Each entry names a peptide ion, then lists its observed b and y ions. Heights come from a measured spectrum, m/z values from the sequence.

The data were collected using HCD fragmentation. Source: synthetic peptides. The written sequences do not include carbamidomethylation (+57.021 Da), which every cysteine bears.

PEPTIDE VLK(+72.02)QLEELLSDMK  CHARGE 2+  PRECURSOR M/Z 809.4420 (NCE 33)
MZ 147.113 INT 228 = y1+
MZ 213.160 INT 239 = b2+
MZ 278.153 INT 473 = y2+
MZ 393.180 INT 159 = y3+
MZ 413.276 INT 543 = b3+
MZ 480.212 INT 572 = y4+
MZ 541.334 INT 98 = b4+
MZ 593.296 INT 370 = y5+
MZ 654.419 INT 40 = b5+
MZ 703.366 INT 134 = y11++
MZ 706.380 INT 314 = y6+
MZ 783.461 INT 35 = b6+
MZ 835.423 INT 295 = y7+
MZ 912.504 INT 39 = b7+
MZ 964.466 INT 662 = y8+
MZ 1025.588 INT 34 = b8+
MZ 1077.550 INT 999 = y9+
MZ 1205.608 INT 687 = y10+
MZ 1405.724 INT 365 = y11+
MZ 1518.808 INT 39 = y12+

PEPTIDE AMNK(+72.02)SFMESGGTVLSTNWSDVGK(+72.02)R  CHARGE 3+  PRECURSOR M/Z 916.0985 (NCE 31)
MZ 175.119 INT 999 = y1+
MZ 203.085 INT 117 = b2+
MZ 259.126 INT 10 = b4++
MZ 317.128 INT 128 = b3+
MZ 375.235 INT 28 = y2+
MZ 432.257 INT 494 = y3+
MZ 506.217 INT 73 = b8++
MZ 517.244 INT 201 = b4+
MZ 531.325 INT 518 = y4+
MZ 578.244 INT 16 = b10++
MZ 604.276 INT 66 = b5+
MZ 646.352 INT 149 = y5+
MZ 657.279 INT 85 = b12++
MZ 733.384 INT 667 = y6+
MZ 751.344 INT 139 = b6+
MZ 857.395 INT 78 = b16++
MZ 882.385 INT 109 = b7+
MZ 914.416 INT 11 = b17++
MZ 919.463 INT 403 = y7+
MZ 998.476 INT 18 = y18++
MZ 1011.427 INT 161 = b8+
MZ 1033.506 INT 417 = y8+
MZ 1098.459 INT 61 = b9+
MZ 1115.526 INT 14 = y20++
MZ 1134.554 INT 318 = y9+
MZ 1221.586 INT 534 = y10+
MZ 1313.550 INT 31 = b12+
MZ 1334.670 INT 215 = y11+
MZ 1412.618 INT 20 = b13+
MZ 1433.738 INT 7 = y12+

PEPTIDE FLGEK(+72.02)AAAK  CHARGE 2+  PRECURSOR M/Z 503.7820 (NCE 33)
MZ 147.113 INT 122 = y1+
MZ 218.150 INT 45 = y2+
MZ 261.160 INT 99 = b2+
MZ 289.187 INT 95 = y3+
MZ 318.181 INT 17 = b3+
MZ 360.224 INT 100 = y4+
MZ 373.706 INT 19 = y7++
MZ 430.248 INT 34 = y8++
MZ 560.340 INT 143 = y5+
MZ 689.383 INT 49 = y6+
MZ 746.404 INT 999 = y7+
MZ 859.488 INT 137 = y8+

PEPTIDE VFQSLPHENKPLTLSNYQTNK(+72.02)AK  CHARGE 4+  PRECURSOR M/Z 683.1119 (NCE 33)
MZ 147.113 INT 124 = y1+
MZ 218.150 INT 163 = y2+
MZ 247.144 INT 338 = b2+
MZ 317.182 INT 23 = y5++
MZ 375.203 INT 104 = b3+
MZ 381.211 INT 18 = y6++
MZ 418.266 INT 197 = y3+
MZ 462.235 INT 55 = b4+
MZ 462.743 INT 30 = y7++
MZ 532.309 INT 303 = y4+
MZ 575.319 INT 41 = b5+
MZ 633.357 INT 999 = y5+
MZ 686.692 INT 21 = y17+++
MZ 719.043 INT 67 = y18+++
MZ 746.401 INT 28 = b13++
MZ 761.415 INT 558 = y6+
MZ 771.394 INT 71 = b20+++
MZ 775.415 INT 50 = y13++
MZ 785.748 INT 33 = y20+++
MZ 828.434 INT 72 = y21+++
MZ 846.459 INT 34 = b15++
MZ 877.457 INT 57 = y22+++
MZ 903.481 INT 92 = b16++
MZ 924.479 INT 363 = y7+
MZ 938.473 INT 19 = b8+
MZ 961.005 INT 55 = y16++
MZ 985.013 INT 19 = b17++
MZ 1029.534 INT 56 = y17++
MZ 1038.521 INT 219 = y8+
MZ 1052.516 INT 35 = b9+
MZ 1078.061 INT 218 = y18++
MZ 1099.566 INT 35 = b19++
MZ 1125.553 INT 362 = y9+
MZ 1134.603 INT 23 = y19++
MZ 1178.119 INT 61 = y20++
MZ 1180.611 INT 29 = b10+
MZ 1238.638 INT 113 = y10+
MZ 1339.685 INT 127 = y11+
MZ 1452.769 INT 28 = y12+
MZ 1549.822 INT 115 = y13+

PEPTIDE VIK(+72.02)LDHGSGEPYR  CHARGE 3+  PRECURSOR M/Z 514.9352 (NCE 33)
MZ 175.119 INT 166 = y1+
MZ 213.160 INT 96 = b2+
MZ 218.121 INT 12 = y3++
MZ 338.182 INT 14 = y2+
MZ 413.276 INT 44 = b3+
MZ 435.235 INT 311 = y3+
MZ 451.709 INT 216 = y8++
MZ 509.223 INT 125 = y9++
MZ 564.278 INT 22 = y4+
MZ 565.765 INT 220 = y10++
MZ 621.299 INT 106 = y5+
MZ 641.387 INT 15 = b5+
MZ 665.823 INT 999 = y11++
MZ 708.331 INT 125 = y6+
MZ 722.365 INT 204 = y12++
MZ 765.353 INT 484 = y7+
MZ 902.411 INT 206 = y8+
MZ 1017.438 INT 193 = y9+
MZ 1130.522 INT 114 = y10+

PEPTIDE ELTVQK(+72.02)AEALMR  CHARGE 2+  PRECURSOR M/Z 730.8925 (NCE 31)
MZ 175.119 INT 374 = y1+
MZ 243.134 INT 256 = b2+
MZ 306.159 INT 279 = y2+
MZ 344.182 INT 264 = b3+
MZ 419.243 INT 124 = y3+
MZ 443.250 INT 93 = b4+
MZ 490.281 INT 191 = y4+
MZ 509.771 INT 136 = y8++
MZ 619.323 INT 272 = y5+
MZ 690.360 INT 638 = y6+
MZ 771.425 INT 20 = b6+
MZ 890.476 INT 999 = y7+
MZ 1018.535 INT 773 = y8+
MZ 1117.603 INT 256 = y9+
MZ 1218.651 INT 273 = y10+

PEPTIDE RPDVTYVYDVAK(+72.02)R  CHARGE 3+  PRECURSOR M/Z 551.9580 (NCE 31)
MZ 175.119 INT 653 = y1+
MZ 223.640 INT 59 = y3++
MZ 254.161 INT 28 = b2+
MZ 273.174 INT 83 = y4++
MZ 285.156 INT 22 = b5++
MZ 366.687 INT 25 = b6++
MZ 369.188 INT 119 = b3+
MZ 375.235 INT 105 = y2+
MZ 412.219 INT 16 = y6++
MZ 416.222 INT 58 = b7++
MZ 446.272 INT 646 = y3+
MZ 468.257 INT 140 = b4+
MZ 543.285 INT 381 = y8++
MZ 545.341 INT 615 = y4+
MZ 569.304 INT 310 = b5+
MZ 640.320 INT 11 = b11++
MZ 660.367 INT 969 = y5+
MZ 732.367 INT 999 = b6+
MZ 749.383 INT 12 = y12++
MZ 823.431 INT 617 = y6+
MZ 831.436 INT 530 = b7+
MZ 922.499 INT 28 = y7+
MZ 994.499 INT 57 = b8+
MZ 1109.526 INT 260 = b9+
MZ 1208.595 INT 16 = b10+

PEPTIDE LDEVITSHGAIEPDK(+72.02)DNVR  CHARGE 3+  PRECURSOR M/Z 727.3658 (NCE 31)
MZ 175.119 INT 201 = y1+
MZ 229.118 INT 990 = b2+
MZ 274.187 INT 36 = y2+
MZ 352.190 INT 10 = y5++
MZ 358.161 INT 623 = b3+
MZ 388.230 INT 210 = y3+
MZ 448.230 INT 4 = b8++
MZ 457.229 INT 297 = b4+
MZ 458.230 INT 956 = y7++
MZ 476.740 INT 53 = b9++
MZ 503.257 INT 173 = y4+
MZ 512.259 INT 152 = b10++
MZ 522.751 INT 12 = y8++
MZ 568.801 INT 27 = b11++
MZ 633.322 INT 10 = b12++
MZ 671.361 INT 200 = b6+
MZ 703.373 INT 386 = y5+
MZ 711.852 INT 114 = y12++
MZ 755.368 INT 99 = y13++
MZ 805.892 INT 83 = y14++
MZ 818.400 INT 154 = y6+
MZ 862.434 INT 242 = y15++
MZ 895.452 INT 45 = b8+
MZ 911.968 INT 231 = y16++
MZ 915.453 INT 999 = y7+
MZ 952.473 INT 81 = b9+
MZ 976.490 INT 125 = y17++
MZ 1023.511 INT 223 = b10+
MZ 1034.003 INT 242 = y18++
MZ 1044.496 INT 301 = y8+
MZ 1136.595 INT 142 = b11+
MZ 1157.580 INT 121 = y9+
MZ 1228.617 INT 21 = y10+
MZ 1265.637 INT 219 = b12+
MZ 1285.638 INT 168 = y11+
MZ 1422.697 INT 50 = y12+
MZ 1509.729 INT 34 = y13+
MZ 1610.777 INT 27 = y14+

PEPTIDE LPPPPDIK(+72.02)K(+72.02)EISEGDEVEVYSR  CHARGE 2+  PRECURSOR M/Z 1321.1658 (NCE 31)
MZ 175.119 INT 153 = y1+
MZ 211.144 INT 407 = b2+
MZ 308.197 INT 213 = b3+
MZ 405.250 INT 40 = b4+
MZ 425.214 INT 31 = y3+
MZ 524.283 INT 23 = y4+
MZ 617.329 INT 35 = b6+
MZ 653.325 INT 43 = y5+
MZ 730.406 INT 60 = b12++
MZ 730.413 INT 60 = b7+
MZ 752.394 INT 78 = y6+
MZ 756.347 INT 72 = y13++
MZ 856.405 INT 49 = y14++
MZ 881.436 INT 115 = y7+
MZ 930.529 INT 42 = b8+
MZ 996.463 INT 18 = y8+
MZ 1013.005 INT 10 = y16++
MZ 1053.485 INT 184 = y9+
MZ 1059.528 INT 74 = b18++
MZ 1119.045 INT 60 = y18++
MZ 1167.571 INT 346 = y19++
MZ 1182.527 INT 9 = y10+
MZ 1216.097 INT 999 = y20++
MZ 1259.688 INT 17 = b10+
MZ 1264.624 INT 754 = y21++
MZ 1269.559 INT 93 = y11+
MZ 1382.643 INT 7 = y12+
MZ 1511.686 INT 58 = y13+
MZ 1711.802 INT 53 = y14+

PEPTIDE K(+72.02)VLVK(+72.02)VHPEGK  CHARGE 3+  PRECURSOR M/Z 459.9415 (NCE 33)
MZ 147.113 INT 167 = y1+
MZ 204.134 INT 349 = y2+
MZ 284.148 INT 25 = y5++
MZ 300.192 INT 766 = b2+
MZ 333.177 INT 85 = y3+
MZ 333.682 INT 11 = y6++
MZ 356.734 INT 8 = b5++
MZ 413.276 INT 511 = b3+
MZ 430.230 INT 999 = y4+
MZ 433.740 INT 247 = y7++
MZ 483.274 INT 359 = y8++
MZ 512.344 INT 133 = b4+
MZ 539.816 INT 206 = y9++
MZ 567.289 INT 357 = y5+
MZ 589.351 INT 48 = y10++
MZ 666.357 INT 385 = y6+
MZ 712.460 INT 23 = b5+
MZ 866.473 INT 799 = y7+
MZ 965.541 INT 370 = y8+
MZ 1078.625 INT 27 = y9+

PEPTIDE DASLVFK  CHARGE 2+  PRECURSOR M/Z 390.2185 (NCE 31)
MZ 147.113 INT 322 = y1+
MZ 187.071 INT 491 = b2+
MZ 253.670 INT 19 = y4++
MZ 274.103 INT 95 = b3+
MZ 294.181 INT 647 = y2+
MZ 297.186 INT 12 = y5++
MZ 332.705 INT 7 = y6++
MZ 387.187 INT 22 = b4+
MZ 393.250 INT 391 = y3+
MZ 486.256 INT 17 = b5+
MZ 506.334 INT 249 = y4+
MZ 593.366 INT 999 = y5+
MZ 633.324 INT 6 = b6+
MZ 664.403 INT 61 = y6+

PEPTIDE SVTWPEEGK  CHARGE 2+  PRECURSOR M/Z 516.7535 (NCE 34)
MZ 147.113 INT 194 = y1+
MZ 187.108 INT 207 = b2+
MZ 204.134 INT 67 = y2+
MZ 280.140 INT 17 = y5++
MZ 288.155 INT 101 = b3+
MZ 333.177 INT 139 = y3+
MZ 462.219 INT 27 = y4+
MZ 559.272 INT 999 = y5+
MZ 745.352 INT 125 = y6+
MZ 846.399 INT 232 = y7+